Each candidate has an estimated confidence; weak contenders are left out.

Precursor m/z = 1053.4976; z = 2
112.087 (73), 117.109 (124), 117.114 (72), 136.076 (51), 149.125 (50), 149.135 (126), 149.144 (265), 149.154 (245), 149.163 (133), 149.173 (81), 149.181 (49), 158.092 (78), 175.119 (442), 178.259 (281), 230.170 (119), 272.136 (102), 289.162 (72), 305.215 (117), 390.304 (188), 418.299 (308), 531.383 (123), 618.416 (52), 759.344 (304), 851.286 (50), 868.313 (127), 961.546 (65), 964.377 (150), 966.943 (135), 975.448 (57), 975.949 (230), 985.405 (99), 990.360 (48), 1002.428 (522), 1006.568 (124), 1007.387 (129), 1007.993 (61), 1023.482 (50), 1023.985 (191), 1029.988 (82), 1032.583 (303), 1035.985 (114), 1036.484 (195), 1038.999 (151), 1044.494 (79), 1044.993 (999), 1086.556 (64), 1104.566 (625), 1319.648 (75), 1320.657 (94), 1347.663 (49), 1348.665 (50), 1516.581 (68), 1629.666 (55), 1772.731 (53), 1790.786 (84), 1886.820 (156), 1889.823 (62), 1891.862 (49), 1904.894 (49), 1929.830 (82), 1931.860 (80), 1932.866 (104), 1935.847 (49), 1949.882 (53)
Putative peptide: [+304.2071]-LISWYDNEYGYSNR + a sodium ion in place of a proton (+21.982 Da) (site open) (confidence 0.90)
Observed mass: 2104.981 Da
Peaks accounted for: 112.087 -> immonium R-NH3, 136.076 -> immonium Y, 158.092 -> y1-NH3, 175.119 -> y1, 272.136 -> y2-NH3, 289.162 -> y2, 305.215 -> intact tag, 390.304 -> a1, 418.299 -> b1, 531.383 -> b2, 618.416 -> b3, 759.344 -> y6, 985.405 -> y8-NH3, 1002.428 -> y8, 1044.494 -> p-H2O(2+), 1044.993 -> p-NH3(2+), 1086.556 -> b6-H2O, 1104.566 -> b6, 1347.663 -> b8, 1348.665 -> b8+i, 1931.860 -> b13, 1932.866 -> b13+i

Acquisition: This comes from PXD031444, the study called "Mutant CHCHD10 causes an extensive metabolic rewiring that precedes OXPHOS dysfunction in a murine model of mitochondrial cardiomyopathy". Sample from Mus musculus. The sample: material: heart. The sample was digested using trypsin. These are HCD spectra acquired on Orbitrap Fusion Lumos.